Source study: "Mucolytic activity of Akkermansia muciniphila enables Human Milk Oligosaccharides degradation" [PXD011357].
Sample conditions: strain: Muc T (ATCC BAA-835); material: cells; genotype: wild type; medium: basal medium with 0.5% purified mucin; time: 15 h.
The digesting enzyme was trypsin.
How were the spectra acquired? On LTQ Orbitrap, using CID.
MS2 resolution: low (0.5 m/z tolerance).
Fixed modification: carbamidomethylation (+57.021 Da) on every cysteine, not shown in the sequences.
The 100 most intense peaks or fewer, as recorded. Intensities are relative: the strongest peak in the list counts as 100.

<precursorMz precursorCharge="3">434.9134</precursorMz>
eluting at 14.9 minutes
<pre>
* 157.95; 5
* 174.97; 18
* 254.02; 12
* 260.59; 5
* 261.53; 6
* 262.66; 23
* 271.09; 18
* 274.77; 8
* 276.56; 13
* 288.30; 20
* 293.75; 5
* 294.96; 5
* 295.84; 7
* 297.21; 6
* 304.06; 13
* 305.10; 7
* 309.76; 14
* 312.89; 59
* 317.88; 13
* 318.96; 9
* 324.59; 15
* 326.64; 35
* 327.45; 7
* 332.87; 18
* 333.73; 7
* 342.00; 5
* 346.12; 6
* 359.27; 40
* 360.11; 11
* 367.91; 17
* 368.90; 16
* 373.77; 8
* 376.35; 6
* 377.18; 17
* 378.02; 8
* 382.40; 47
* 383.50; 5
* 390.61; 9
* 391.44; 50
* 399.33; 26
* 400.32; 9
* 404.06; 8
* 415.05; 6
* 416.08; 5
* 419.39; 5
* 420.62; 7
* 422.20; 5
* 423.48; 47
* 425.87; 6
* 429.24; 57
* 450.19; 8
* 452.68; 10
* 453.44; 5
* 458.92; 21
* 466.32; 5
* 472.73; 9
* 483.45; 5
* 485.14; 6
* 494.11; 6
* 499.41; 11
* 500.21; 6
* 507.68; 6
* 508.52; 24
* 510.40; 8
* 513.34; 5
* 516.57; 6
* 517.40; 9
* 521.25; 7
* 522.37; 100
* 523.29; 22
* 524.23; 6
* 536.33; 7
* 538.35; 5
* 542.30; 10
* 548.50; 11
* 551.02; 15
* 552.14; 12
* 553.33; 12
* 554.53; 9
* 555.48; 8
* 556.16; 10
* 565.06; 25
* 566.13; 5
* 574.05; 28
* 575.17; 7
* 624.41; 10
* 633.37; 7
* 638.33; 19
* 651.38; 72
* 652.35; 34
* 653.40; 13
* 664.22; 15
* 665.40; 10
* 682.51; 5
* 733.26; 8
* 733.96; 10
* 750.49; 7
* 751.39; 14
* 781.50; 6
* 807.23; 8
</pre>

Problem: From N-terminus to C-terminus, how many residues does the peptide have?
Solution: It contains 11 residues.

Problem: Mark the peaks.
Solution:
- 174.97: y1
- 288.30: y2
- 359.27: y3
- 522.37: y4
- 651.38: y5
- 750.49: y6
- 452.68: y8++
- 271.09: b2
- 399.33: b3
- 781.50: b7
- 391.44: b7++
- 472.73: b8++
- 565.06: b10++
- 326.64: b6++ or y5++
- 429.24: precursor-H2O+++
- 360.11: y3 isotope
- 400.32: b3 isotope
- 523.29: y4 isotope

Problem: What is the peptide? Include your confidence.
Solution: NRKPGVEYALR
Reliability: 99%

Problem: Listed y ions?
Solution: y1, y2, y3, y4, y5, y6 and y8.

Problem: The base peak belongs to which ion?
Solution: The ion at m/z 522.37 is y4, corresponding to the last 4 residues (YALR), charge 1+.

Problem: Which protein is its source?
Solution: beta-galactosidase (Amuc_0824, B2UQC2), residues 744 to 754.

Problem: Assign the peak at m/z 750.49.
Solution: Peak m/z 750.49 -> y6: the last 6 residues (VEYALR), charge 1+.